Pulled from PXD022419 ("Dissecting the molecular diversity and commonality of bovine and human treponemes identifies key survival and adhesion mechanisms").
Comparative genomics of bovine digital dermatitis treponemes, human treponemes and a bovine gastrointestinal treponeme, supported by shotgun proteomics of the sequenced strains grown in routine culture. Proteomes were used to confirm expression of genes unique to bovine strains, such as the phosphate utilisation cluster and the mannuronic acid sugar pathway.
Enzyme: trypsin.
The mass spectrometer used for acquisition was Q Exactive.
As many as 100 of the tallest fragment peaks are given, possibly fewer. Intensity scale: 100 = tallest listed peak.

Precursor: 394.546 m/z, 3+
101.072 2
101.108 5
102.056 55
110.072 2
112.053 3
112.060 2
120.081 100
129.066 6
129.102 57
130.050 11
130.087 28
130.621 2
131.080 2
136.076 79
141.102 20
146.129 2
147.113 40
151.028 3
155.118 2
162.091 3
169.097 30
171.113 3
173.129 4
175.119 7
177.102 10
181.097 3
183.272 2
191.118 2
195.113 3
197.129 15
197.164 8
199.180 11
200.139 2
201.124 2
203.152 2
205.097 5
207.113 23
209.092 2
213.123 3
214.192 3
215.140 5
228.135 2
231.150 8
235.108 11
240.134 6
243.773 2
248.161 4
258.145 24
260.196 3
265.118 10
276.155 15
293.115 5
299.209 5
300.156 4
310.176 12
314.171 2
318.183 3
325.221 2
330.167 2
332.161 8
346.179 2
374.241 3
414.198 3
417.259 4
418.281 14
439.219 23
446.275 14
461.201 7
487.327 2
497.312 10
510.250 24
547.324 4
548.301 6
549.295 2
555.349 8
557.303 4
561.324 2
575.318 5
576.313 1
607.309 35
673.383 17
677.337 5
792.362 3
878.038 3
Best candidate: KLGFEPAYEK - tentative; alternatively KIGFEPAYEK - tentative
I/L variants: identical fragment masses.
Neutral mass: 1180.616 Da
Marked peaks (top candidate): y1 = 147.113, y2 = 276.155, y3 = 439.219, y4 = 510.250, y5 = 607.309, b3 = 299.209, b4 = 446.275, b5 = 575.318, y1-H2O = 129.102, y1-NH3 = 130.087, y2-H2O = 258.145, b3-H2O++ = 141.102, b5-H2O = 557.303, a1 = 101.108, a2 = 214.192, a4 = 418.281, a5 = 547.324, internal PA = 169.097, internal LG = 171.113, internal GF-CO = 177.102, internal GF = 205.097, internal AY-CO = 207.113, internal AY = 235.108, internal YE-CO = 265.118, internal YE = 293.115, internal LGF = 318.183, internal PAY = 332.161, internal EPAY = 461.201, immonium E = 102.056, immonium F = 120.081, immonium Y = 136.076